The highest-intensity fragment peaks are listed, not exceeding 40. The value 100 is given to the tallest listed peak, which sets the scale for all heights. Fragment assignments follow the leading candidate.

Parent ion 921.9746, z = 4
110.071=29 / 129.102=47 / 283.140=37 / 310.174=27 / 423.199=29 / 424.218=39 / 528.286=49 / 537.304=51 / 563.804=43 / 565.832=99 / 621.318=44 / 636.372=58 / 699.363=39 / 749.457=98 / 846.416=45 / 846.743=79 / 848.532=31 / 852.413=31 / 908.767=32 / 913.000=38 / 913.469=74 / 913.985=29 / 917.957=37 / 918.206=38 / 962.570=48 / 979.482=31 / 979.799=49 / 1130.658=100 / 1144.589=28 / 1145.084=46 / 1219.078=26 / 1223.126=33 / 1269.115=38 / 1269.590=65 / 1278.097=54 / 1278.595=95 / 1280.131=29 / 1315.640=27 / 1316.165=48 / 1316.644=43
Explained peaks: y2+ (310.174) | y3+ (424.218) | y4+ (537.304) | y5+ (636.372) | y6+ (749.457) | y7+ (848.532) | y8+ (962.570) | y10+ (1130.658) | y10++ (565.832) | y20++ (1144.589) | y23++ (1280.131) | b4+ (423.199) | b9++ (528.286) | b10++ (563.804) | b11++ (621.318) | b13++ (699.363) | b23+++ (852.413) | b27+++ (979.482) | y1-H2O+ (129.102) | b22-NH3++ (1219.078) | b23-H2O++ (1269.115) | b23-NH3++ (1269.590) | internal PAN (283.140) | H immonium (110.071) | y20++ iso1 (1145.084)
Leading candidate: DGIHKVNYKADGVTYDREAFSSTPANVLVLNYK, 90%
Modifications: none
Error: +3.0 ppm
Matched intensity: 62%
Cleavages seen: 13 of 32
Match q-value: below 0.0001
Organism: Akkermansia muciniphila
Neutral mass: 3683.869 Da

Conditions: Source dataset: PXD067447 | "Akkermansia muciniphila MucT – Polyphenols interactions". The sample under study is from Akkermansia muciniphila ATCC BAA-835. Sample details: strain: MucT (ATCC BAA-835); material: cells; medium: basal medium; treatment: vehicle control; time: 21 h. The proteins were cleaved with trypsin. Acquired on Orbitrap Exploris 480 with HCD.